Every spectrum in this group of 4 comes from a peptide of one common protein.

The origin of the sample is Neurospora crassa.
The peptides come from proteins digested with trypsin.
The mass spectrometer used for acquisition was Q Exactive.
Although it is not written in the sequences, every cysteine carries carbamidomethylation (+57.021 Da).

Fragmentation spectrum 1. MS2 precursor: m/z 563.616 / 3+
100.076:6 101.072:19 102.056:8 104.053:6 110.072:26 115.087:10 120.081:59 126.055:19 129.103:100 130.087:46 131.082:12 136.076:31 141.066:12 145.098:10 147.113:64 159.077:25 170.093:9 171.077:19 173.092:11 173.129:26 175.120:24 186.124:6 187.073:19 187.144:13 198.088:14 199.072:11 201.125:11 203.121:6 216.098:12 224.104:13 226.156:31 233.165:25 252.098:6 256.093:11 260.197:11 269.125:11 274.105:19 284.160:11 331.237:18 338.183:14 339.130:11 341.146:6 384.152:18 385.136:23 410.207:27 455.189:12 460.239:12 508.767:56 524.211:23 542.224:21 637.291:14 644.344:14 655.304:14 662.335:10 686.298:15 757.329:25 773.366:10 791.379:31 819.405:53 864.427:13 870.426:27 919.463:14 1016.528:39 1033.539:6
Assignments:
a1	101.072
imm(E)	102.056
y1-H2O	129.103
y1-NH3	130.087
y1	147.113
b2-H2O	198.088
b2-NH3	199.072
b2	216.098
int SAD-H2O	256.093
y2	260.197
b3-H2O	269.125
int SAD	274.105
y3	331.237
b4-H2O	384.152
b4-NH3	385.136
b5-H2O	455.189
y8^2	460.239
y9^2	508.767
b6-H2O	542.224
y12^2	644.344
b7-H2O	655.304
y6	662.335
int PKEESD	686.298
y7-H2O	773.366
y7	791.379
y9	1016.528
Best match: QSADASLPKEESDAIK (prob. 99%)

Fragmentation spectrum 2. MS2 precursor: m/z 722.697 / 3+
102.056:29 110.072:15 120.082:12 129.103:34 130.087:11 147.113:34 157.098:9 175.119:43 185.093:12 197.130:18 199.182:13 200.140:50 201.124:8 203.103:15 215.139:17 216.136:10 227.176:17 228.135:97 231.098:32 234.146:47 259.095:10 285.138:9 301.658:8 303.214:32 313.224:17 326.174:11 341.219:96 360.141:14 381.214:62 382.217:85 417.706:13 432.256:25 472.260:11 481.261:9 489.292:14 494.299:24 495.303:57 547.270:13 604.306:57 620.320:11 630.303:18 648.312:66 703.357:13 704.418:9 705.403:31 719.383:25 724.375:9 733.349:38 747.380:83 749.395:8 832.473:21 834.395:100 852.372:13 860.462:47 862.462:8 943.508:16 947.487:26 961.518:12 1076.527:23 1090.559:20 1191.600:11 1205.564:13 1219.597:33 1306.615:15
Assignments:
imm(E)	102.056
imm(F)	120.082
y1	175.119
int IT-H2O	197.130
int TV	201.124
int TE-CO	203.103
int IT	215.139
int TE	231.098
int EE	259.095
y2	303.214
int TEE	360.141
y7^2	417.706
y3	432.256
b8-H2O^2	472.260
b8^2	481.261
b4	547.270
y5	604.306
a5	620.320
b5-H2O	630.303
b5	648.312
a6	719.383
y6	733.349
b6	747.380
a7	832.473
y7	834.395
b7	860.462
b8-H2O	943.508
y8	947.487
b8	961.518
y9	1076.527
b9	1090.559
a10	1191.600
y10	1205.564
b10	1219.597
y11	1306.615
Best match: RFENTVITEEITEGDEKR (prob. 99%)

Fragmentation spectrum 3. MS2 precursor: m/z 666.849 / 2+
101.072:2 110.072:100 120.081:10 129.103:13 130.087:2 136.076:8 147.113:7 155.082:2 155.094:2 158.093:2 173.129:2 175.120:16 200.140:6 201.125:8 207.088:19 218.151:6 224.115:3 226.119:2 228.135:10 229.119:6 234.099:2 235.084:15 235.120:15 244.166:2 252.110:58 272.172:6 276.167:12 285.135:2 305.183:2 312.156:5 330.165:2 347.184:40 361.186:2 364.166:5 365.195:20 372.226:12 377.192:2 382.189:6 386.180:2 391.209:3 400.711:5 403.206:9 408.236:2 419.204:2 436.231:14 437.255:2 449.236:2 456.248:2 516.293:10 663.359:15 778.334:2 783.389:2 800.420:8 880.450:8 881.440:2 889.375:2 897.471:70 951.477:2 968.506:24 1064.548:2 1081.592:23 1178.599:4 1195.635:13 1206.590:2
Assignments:
imm(H)	110.072
imm(F)	120.081
y1-NH3	158.093
y1	175.120
int NL-CO	200.140
a2	224.115
int NL	228.135
b2-H2O	234.099
b2-NH3	235.084
int PH	235.120
b2	252.110
int HF	285.135
b3-H2O	347.184
b3	365.195
int PHF	382.189
y4-NH3	386.180
y7^2	400.711
y4	403.206
a4	408.236
b4-NH3	419.204
b4	436.231
y8^2	449.236
y5	516.293
y6	663.359
y7-NH3	783.389
y7	800.420
y8-NH3	880.450
y8	897.471
y9-NH3	951.477
y9	968.506
y10	1081.592
y11-NH3	1178.599
y11	1195.635
Best match: HNLAPHFIGGNR (prob. 99%)

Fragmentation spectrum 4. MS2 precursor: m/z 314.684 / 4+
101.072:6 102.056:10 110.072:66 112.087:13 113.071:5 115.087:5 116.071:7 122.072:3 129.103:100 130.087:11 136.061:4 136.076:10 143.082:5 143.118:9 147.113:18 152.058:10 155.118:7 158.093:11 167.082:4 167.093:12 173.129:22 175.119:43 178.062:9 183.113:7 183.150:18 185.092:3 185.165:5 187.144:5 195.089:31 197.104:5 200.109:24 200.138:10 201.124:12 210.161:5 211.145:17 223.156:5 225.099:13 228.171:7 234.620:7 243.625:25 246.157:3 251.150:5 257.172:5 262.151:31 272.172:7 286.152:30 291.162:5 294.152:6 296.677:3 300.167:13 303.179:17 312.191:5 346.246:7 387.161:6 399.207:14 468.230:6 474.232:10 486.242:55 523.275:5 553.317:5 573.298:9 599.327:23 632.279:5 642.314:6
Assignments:
imm(Q)	101.072
imm(H)	110.072
imm(R-NH3)	112.087
y1-NH3	158.093
int VT-CO	173.129
y1	175.119
int VT-H2O	183.113
int SH-CO	197.104
y3^2	200.109
int VT	201.124
b2-H2O	210.161
b2-NH3	211.145
int SH	225.099
b2	228.171
y4-H2O^2	234.620
y4^2	243.625
y2	262.151
y5-H2O^2	291.162
y5^2	300.167
b3-NH3	312.191
y3	399.207
y4-H2O	468.230
y4	486.242
y5	599.327
Best match: KVTQTVLSHSR (prob. 99%)

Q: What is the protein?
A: Acetyl-CoA carboxylase (NCU08535, Q7SBL5).